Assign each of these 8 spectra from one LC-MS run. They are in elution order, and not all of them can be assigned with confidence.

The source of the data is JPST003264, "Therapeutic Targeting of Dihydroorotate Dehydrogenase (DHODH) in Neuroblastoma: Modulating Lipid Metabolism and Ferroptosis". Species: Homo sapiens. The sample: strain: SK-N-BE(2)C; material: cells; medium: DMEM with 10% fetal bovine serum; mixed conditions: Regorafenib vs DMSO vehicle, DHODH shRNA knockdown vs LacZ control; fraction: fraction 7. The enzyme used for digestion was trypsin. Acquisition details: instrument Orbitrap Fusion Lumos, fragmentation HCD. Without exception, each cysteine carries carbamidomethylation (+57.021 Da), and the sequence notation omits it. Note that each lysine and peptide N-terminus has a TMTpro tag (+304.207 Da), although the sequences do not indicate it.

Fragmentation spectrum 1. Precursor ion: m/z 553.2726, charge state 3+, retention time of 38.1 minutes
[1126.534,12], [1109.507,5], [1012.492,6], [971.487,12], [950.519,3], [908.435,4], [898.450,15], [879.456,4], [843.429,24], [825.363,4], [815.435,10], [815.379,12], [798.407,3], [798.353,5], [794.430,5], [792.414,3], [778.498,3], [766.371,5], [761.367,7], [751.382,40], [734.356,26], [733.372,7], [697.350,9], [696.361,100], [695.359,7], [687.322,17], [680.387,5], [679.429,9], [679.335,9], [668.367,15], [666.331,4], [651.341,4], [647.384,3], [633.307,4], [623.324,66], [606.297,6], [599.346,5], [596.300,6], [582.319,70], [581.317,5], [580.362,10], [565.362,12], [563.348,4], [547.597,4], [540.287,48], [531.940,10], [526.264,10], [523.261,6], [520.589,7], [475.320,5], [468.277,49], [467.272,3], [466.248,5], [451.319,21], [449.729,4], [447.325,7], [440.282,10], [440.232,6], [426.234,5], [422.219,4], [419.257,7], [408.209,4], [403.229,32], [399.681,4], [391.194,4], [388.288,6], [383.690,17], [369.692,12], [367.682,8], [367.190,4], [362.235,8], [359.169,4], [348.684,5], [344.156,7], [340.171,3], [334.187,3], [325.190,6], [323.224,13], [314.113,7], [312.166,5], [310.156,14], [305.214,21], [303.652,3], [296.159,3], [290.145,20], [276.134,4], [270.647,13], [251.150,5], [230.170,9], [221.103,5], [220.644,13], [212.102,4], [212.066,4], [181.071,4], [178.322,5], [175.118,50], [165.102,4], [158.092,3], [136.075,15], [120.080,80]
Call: YNNFQM[Oxidation]HLDR [firm]
Elemental formula: C66[13C]7H109N19[15N]2O21S
Intensity explained: 64%
Protein: Protein transport protein Sec24D (SEC24D, O94855)
Protein positions: 661-670
Protein's organism: Homo sapiens
Marked peaks:
* 120.080 = imm F
* 136.075 = imm Y
* 158.092 = y1-NH3
* 175.118 = y1
* 251.150 = HL internal
* 270.647 = y4++
* 276.134 = FQ internal
* 290.145 = y2
* 305.214 = whole tag
* 399.681 = y6-NH3++
* 403.229 = y3
* 440.282 = a1
* 468.277 = b1
* 523.261 = y4-NH3
* 531.940 = precursor-CH4SO+++
* 540.287 = y4
* 547.597 = precursor-NH3+++
* 582.319 = b2
* 623.324 = y5-CH4SO
* 668.367 = a3
* 679.335 = b3-NH3
* 687.322 = y5
* 696.361 = b3
* 751.382 = y6-CH4SO
* 798.353 = y6-NH3
* 815.379 = y6
* 815.435 = a4
* 843.429 = b4
* 898.450 = y7-CH4SO
* 971.487 = b5
* 1012.492 = y8-CH4SO
* 1126.534 = y9-CH4SO

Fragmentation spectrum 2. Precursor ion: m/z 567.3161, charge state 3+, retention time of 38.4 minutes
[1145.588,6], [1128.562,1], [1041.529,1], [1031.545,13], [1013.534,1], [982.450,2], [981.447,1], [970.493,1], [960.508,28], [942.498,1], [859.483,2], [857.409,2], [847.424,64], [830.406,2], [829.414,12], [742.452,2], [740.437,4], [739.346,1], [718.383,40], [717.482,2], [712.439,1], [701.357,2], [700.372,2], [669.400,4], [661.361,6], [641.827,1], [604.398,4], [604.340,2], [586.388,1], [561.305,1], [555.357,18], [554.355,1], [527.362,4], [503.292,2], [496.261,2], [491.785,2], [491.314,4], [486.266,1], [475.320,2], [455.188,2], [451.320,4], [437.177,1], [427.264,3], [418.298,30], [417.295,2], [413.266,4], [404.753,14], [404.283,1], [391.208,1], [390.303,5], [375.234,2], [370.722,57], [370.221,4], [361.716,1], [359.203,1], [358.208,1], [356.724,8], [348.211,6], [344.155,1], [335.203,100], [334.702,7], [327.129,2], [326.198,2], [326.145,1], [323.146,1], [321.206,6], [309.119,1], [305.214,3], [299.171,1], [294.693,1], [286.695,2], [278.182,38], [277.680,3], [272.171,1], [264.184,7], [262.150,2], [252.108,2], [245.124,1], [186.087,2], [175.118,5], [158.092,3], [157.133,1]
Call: LHNAIEGGTQLSR [firm]
Elemental formula: C66[13C]7H123N21[15N]2O23
Intensity explained: 81%
Protein: H/ACA ribonucleoprotein complex subunit DKC1 (DKC1, O60832)
Protein positions: 159-171
Protein's organism: Homo sapiens
Marked peaks:
* 158.092 = y1-NH3
* 175.118 = y1
* 186.087 = NA internal
* 245.124 = y2-NH3
* 252.108 = HN internal
* 262.150 = y2
* 278.182 = b2++
* 299.171 = NAI internal
* 305.214 = whole tag
* 323.146 = HNA internal
* 326.198 = b3-H2O++
* 335.203 = b3++
* 344.155 = GGTQ internal
* 358.208 = y3-NH3
* 361.716 = b4-H2O++
* 370.722 = b4++
* 375.234 = y3
* 390.303 = a1
* 418.298 = b1
* 427.264 = b5++
* 486.266 = y4-NH3
* 491.785 = b6++
* 503.292 = y4
* 527.362 = a2
* 555.357 = b2
* 604.340 = y5
* 641.827 = y12++
* 661.361 = y6
* 669.400 = b3
* 700.372 = y7-H2O
* 701.357 = y7-NH3
* 712.439 = a4
* 718.383 = y7
* 740.437 = b4
* 829.414 = y8-H2O
* 830.406 = y8-NH3
* 847.424 = y8
* 942.498 = y9-H2O
* 960.508 = y9
* 1013.534 = y10-H2O
* 1031.545 = y10
* 1128.562 = y11-NH3
* 1145.588 = y11

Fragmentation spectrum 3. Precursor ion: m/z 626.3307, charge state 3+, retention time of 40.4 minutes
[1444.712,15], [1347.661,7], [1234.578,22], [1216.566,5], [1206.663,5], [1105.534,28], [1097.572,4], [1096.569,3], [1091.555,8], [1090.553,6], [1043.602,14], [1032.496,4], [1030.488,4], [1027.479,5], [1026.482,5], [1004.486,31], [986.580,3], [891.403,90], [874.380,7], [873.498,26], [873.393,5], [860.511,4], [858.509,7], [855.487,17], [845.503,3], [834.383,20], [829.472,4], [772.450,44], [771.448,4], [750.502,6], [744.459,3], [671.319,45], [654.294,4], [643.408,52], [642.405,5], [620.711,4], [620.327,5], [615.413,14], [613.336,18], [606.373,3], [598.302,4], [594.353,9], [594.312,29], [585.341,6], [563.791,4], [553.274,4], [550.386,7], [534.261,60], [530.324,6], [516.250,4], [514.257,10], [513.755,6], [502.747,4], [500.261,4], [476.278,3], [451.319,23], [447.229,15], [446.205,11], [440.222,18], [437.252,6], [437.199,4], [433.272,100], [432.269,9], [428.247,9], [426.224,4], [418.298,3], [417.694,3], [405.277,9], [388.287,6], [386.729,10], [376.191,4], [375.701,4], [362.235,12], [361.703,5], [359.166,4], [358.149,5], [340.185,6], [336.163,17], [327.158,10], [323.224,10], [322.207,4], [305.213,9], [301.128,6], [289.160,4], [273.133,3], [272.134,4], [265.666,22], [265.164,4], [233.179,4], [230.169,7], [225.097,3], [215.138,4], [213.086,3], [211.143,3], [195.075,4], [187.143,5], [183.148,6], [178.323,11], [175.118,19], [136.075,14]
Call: GAPIETLGYHSASNR [firm]
Elemental formula: C75[13C]7H130N22[15N]2O26
Intensity explained: 71%
Protein: Regulation of nuclear pre-mRNA domain-containing protein 2 (RPRD2, Q5VT52)
Protein positions: 1082-1096
Protein's organism: Homo sapiens
Marked peaks:
* 136.075 = imm Y
* 175.118 = y1
* 183.148 = PI-CO internal
* 187.143 = TL-CO internal
* 211.143 = PI internal
* 215.138 = TL internal
* 225.097 = HS internal
* 272.134 = y2-NH3
* 273.133 = YH-CO internal
* 289.160 = y2
* 301.128 = YH internal
* 305.213 = whole tag
* 327.158 = y6-H2O++
* 336.163 = y6++
* 340.185 = PIE internal
* 358.149 = GYH internal
* 359.166 = y3-NH3
* 362.235 = b1
* 376.191 = y3
* 405.277 = a2
* 417.694 = y7++
* 433.272 = b2
* 437.199 = y8-H2O++
* 446.205 = y8++
* 447.229 = y4
* 502.747 = y9++
* 516.250 = y5-H2O
* 530.324 = b3
* 534.261 = y5
* 553.274 = y10++
* 615.413 = a4
* 620.327 = precursor-H2O+++
* 643.408 = b4
* 654.294 = y6-NH3
* 671.319 = y6
* 744.459 = a5
* 772.450 = b5
* 834.383 = y7
* 845.503 = a6
* 855.487 = b6-H2O
* 873.393 = y8-H2O
* 873.498 = b6
* 874.380 = y8-NH3
* 891.403 = y8
* 986.580 = b7
* 1004.486 = y9
* 1043.602 = b8
* 1105.534 = y10
* 1206.663 = b9
* 1216.566 = y11-H2O
* 1234.578 = y11
* 1347.661 = y12
* 1444.712 = y13

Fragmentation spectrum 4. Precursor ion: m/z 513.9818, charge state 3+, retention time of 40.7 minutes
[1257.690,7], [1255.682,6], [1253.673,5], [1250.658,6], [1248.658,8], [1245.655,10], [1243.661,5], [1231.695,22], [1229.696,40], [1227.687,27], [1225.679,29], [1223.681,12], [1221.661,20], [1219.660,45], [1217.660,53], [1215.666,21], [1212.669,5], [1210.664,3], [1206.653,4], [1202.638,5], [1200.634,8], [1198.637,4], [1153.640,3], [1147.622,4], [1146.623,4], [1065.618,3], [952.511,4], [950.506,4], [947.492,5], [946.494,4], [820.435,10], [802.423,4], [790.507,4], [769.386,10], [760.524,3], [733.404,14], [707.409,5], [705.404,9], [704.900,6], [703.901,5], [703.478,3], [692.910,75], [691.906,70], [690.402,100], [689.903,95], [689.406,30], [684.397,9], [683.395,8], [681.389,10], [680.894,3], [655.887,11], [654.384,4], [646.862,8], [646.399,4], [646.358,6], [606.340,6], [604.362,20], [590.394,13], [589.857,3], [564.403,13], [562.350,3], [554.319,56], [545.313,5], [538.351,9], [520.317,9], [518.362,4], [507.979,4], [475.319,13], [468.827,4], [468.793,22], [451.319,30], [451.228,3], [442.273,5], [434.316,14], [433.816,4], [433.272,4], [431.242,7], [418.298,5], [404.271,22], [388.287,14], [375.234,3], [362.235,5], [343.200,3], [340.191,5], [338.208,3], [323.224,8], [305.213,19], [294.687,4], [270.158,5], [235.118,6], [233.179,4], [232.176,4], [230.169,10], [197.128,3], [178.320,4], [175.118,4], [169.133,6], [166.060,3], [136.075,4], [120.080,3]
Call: GIEESLRK [good]
Elemental formula: C55[13C]14H120N14[15N]4O20
Intensity explained: 16%
Protein: Hydroxyacyl-coenzyme A dehydrogenase, mitochondrial (HADH, Q16836)
Protein positions: 69-76
Protein's organism: Homo sapiens
Marked peaks:
* 305.213 = whole tag
* 362.235 = b1
* 404.271 = y4++
* 451.319 = y1
* 468.793 = y5++
* 475.319 = b2
* 507.979 = precursor-H2O+++
* 545.313 = b7++
* 589.857 = y7++
* 590.394 = y2-NH3
* 604.362 = b3
* 703.478 = y3-NH3
* 705.404 = a4
* 733.404 = b4
* 790.507 = y4-NH3
* 802.423 = b5-H2O
* 820.435 = b5
* 1065.618 = y6

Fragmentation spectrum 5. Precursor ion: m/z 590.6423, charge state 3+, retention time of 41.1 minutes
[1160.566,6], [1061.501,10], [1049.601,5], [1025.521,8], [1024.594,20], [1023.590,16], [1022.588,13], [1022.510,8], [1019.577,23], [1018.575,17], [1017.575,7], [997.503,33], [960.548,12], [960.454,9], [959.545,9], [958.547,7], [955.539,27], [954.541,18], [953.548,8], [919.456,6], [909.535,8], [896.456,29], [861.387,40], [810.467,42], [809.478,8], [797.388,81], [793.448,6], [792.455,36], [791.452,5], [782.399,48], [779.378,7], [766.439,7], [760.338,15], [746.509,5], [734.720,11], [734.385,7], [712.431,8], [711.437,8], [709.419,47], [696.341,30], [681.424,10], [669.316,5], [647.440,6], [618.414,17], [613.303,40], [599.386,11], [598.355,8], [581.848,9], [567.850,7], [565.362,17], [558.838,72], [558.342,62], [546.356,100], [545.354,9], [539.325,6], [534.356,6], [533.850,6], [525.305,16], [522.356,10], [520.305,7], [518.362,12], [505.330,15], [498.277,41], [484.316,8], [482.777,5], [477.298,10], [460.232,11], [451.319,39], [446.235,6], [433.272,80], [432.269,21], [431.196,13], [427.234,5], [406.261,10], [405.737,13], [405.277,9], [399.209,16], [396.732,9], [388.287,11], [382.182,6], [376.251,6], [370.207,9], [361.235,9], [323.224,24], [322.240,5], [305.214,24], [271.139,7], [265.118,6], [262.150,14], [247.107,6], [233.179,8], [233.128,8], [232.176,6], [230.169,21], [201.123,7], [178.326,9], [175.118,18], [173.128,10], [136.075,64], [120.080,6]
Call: QLYTVTM[Oxidation]DVHSR [firm]
Elemental formula: C70[13C]7H125N19[15N]2O24S
Intensity explained: 48%
Protein: RNA cytidine acetyltransferase (NAT10, Q9H0A0)
Protein positions: 159-170
Protein's organism: Homo sapiens
Marked peaks:
* 136.075 = imm Y
* 175.118 = y1
* 262.150 = y2
* 305.214 = whole tag
* 382.182 = y3-NH3
* 399.209 = y3
* 405.277 = a1
* 431.196 = y7++
* 433.272 = b1
* 498.277 = y4
* 518.362 = a2
* 546.356 = b2
* 613.303 = y5
* 681.424 = a3
* 696.341 = y6-CH4SO
* 709.419 = b3
* 760.338 = y6
* 792.455 = b4-H2O
* 797.388 = y7-CH4SO
* 810.467 = b4
* 861.387 = y7
* 896.456 = y8-CH4SO
* 909.535 = b5
* 960.454 = y8
* 997.503 = y9-CH4SO
* 1061.501 = y9
* 1160.566 = y10-CH4SO

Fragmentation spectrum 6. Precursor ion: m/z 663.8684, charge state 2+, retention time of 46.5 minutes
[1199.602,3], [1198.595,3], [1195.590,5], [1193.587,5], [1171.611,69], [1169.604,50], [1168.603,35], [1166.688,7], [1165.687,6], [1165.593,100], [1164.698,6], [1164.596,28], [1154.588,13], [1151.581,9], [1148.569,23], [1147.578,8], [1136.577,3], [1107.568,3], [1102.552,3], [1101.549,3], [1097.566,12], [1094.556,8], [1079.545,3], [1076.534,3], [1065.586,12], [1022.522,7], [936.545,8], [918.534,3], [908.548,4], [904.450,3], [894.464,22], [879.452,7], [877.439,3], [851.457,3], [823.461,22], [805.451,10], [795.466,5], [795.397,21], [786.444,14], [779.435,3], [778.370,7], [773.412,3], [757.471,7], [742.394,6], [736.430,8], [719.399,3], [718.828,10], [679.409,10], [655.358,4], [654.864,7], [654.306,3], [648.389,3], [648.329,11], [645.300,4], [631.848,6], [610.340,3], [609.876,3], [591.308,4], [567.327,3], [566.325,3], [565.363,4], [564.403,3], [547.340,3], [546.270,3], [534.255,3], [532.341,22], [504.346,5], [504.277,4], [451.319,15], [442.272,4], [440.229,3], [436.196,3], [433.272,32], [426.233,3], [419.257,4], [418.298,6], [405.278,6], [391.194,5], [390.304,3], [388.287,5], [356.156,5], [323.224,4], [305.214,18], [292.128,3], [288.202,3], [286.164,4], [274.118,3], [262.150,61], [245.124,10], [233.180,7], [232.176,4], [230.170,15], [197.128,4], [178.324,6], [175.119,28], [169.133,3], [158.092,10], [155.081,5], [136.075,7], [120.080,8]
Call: QVFGSLESR [firm]
Elemental formula: C52[13C]7H96N14[15N]2O18
Intensity explained: 38%
Protein: Paraneoplastic antigen Ma2 (PNMA2, Q9UL42)
Protein positions: 239-247
Protein's organism: Homo sapiens
Marked peaks:
* 120.080 = imm F
* 158.092 = y1-NH3
* 175.119 = y1
* 245.124 = y2-NH3
* 262.150 = y2
* 274.118 = FGS-H2O internal
* 292.128 = FGS internal
* 305.214 = whole tag
* 391.194 = y3
* 405.278 = a1
* 433.272 = b1
* 504.277 = y4
* 504.346 = a2
* 532.341 = b2
* 591.308 = y5
* 648.329 = y6
* 654.864 = precursor-H2O++
* 655.358 = precursor-NH3++
* 679.409 = b3
* 719.399 = b4-NH3
* 736.430 = b4
* 778.370 = y7-NH3
* 795.397 = y7
* 795.466 = a5
* 805.451 = b5-H2O
* 823.461 = b5
* 877.439 = y8-NH3
* 894.464 = y8
* 908.548 = a6
* 918.534 = b6-H2O
* 936.545 = b6
* 1065.586 = b7

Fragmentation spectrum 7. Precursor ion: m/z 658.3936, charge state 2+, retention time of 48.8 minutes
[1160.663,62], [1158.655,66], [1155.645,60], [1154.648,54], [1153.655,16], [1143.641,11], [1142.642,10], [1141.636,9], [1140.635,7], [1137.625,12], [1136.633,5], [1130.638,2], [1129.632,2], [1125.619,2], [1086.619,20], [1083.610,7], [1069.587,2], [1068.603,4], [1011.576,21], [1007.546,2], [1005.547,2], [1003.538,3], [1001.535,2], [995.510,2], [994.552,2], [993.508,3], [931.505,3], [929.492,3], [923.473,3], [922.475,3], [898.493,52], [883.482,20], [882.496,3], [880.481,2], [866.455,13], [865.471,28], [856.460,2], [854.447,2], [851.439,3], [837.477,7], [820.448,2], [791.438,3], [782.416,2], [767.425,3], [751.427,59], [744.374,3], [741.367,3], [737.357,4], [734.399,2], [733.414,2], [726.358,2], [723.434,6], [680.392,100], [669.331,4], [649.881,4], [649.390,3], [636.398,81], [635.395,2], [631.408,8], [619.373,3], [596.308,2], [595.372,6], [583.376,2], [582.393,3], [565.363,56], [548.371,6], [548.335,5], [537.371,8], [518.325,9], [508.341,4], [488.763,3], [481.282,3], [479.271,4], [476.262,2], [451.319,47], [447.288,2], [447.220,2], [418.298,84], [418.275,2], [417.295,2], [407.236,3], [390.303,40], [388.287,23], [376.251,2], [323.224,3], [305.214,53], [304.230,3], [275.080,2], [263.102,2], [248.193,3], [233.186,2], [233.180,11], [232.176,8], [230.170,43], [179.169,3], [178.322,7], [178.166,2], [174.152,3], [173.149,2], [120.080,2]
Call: LAFDGGK [tentative]; alternatively LFAGDGK [speculative]
Marked peaks, taking the likeliest candidate:
* 120.080 = imm F
* 263.102 = FD internal
* 305.214 = whole tag
* 390.303 = a1
* 418.298 = b1
* 451.319 = y1
* 508.341 = y2
* 548.335 = y3-NH3
* 565.363 = y3
* 636.398 = b3
* 649.390 = precursor-H2O++
* 649.881 = precursor-NH3++
* 680.392 = y4
* 723.434 = a4
* 733.414 = b4-H2O
* 751.427 = b4
* 837.477 = a6
* 865.471 = b6
* 880.481 = y6-H2O
* 898.493 = y6

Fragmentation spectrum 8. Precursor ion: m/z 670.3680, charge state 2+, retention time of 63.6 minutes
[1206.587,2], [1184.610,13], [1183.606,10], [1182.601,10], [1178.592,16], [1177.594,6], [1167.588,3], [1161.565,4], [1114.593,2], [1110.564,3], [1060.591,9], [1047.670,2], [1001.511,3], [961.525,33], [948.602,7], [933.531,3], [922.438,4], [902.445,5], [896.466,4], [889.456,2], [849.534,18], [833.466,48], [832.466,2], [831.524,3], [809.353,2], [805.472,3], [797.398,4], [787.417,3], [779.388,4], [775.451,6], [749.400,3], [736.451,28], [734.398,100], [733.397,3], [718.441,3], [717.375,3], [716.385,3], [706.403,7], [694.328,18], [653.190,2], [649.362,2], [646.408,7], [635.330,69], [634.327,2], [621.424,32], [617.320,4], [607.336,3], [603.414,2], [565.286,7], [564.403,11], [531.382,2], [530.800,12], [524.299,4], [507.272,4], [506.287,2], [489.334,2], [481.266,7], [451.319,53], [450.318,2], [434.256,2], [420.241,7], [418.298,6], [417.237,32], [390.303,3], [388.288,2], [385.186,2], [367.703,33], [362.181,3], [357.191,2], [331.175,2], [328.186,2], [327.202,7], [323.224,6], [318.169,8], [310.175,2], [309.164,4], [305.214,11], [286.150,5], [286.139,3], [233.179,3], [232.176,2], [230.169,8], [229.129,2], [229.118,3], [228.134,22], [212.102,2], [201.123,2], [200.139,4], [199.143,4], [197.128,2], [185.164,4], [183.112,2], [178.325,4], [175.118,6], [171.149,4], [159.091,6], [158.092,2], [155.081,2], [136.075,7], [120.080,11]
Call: ILDEWFGR [good]
Elemental formula: C57[13C]7H95N13[15N]2O16
Intensity explained: 15%
Protein: DIS3-like exonuclease 2 (DIS3L2, Q8IYB7)
Protein positions: 476-483
Protein's organism: Homo sapiens
Marked peaks:
* 120.080 = imm F
* 158.092 = y1-NH3
* 159.091 = imm W
* 175.118 = y1
* 305.214 = whole tag
* 362.181 = y3-NH3
* 390.303 = a1
* 418.298 = b1
* 531.382 = b2
* 565.286 = y4
* 646.408 = b3
* 694.328 = y5
* 775.451 = b4
* 809.353 = y6
* 922.438 = y7
* 933.531 = a5
* 961.525 = b5
Probable second peptide in the scan: EFESVLVDAFSHVAR [z=3] - y6 716.385, y7 787.417, b4 797.398, b5 896.466, y8 902.445, y9 1001.511, y10 1114.593